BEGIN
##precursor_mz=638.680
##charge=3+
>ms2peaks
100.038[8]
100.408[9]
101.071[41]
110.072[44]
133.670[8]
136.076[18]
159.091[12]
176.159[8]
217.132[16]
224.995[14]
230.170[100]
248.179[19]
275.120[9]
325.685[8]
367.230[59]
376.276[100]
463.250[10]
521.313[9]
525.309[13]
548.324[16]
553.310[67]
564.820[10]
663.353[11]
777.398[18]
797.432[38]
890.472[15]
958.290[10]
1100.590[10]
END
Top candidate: [+229.1629]-HWPFQVINDGDK[+229.1629]
ID confidence: near certain, 99%
Mods: a TMT 6/10/11-plex tag on the N-terminus and a TMT 6/10/11-plex tag on K12
Molecular formula: C83[13C]8H134N20[15N]2O23
Calculated mass: 1913.0201 Da
Backbone bonds with an ion: 10 of 11
Protein match: Heat shock 70 kDa protein 1A (HSPA1A, P0DMV8)
Taxon: Homo sapiens
Observed mass: 1913.018 Da
Order not shown by the fragments: G10-D11
Peak assignments:
- 376.276: y(1)
- 548.324: y(3)
- 663.353: y(4)
- 777.398: y(5)
- 890.472: y(6)
- 367.230: b(1)
- 553.310: b(2)
- 325.685: b(3) 2+
- 797.432: b(4)
- 463.250: b(5) 2+
- 1100.590: y(8)-NH3
- 525.309: a(2)
- 101.071: immonium Q
- 110.072: immonium H
- 159.091: immonium W
- 230.170: cleaved tag

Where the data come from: Sample species: Homo sapiens. Conditions of this sample: material: lysate mix of HEK293, K-562, HepG2 cells and placenta; method: kinobeads pull-down, TMT labelled. The proteins were cleaved with trypsin.